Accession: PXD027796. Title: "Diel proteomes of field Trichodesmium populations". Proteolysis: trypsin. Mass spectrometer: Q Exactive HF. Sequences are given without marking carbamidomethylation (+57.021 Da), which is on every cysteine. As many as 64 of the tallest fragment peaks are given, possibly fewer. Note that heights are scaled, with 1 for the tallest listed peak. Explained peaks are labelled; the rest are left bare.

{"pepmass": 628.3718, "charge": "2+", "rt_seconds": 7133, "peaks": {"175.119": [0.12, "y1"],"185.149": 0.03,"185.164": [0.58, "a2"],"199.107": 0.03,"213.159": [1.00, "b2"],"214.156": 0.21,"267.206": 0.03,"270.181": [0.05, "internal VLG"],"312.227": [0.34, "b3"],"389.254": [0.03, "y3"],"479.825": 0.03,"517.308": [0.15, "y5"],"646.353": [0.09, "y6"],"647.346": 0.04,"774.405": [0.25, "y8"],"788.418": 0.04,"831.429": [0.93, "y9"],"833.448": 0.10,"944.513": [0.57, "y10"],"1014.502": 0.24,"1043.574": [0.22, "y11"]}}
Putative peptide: VLVLGGAEGATLR
How sure: confident, 99%
Monoisotopic mass: 1254.7296 Da; Share of listed intensity explained: 85%; Bond coverage: 8 of 12; Observed mass: 1254.729 Da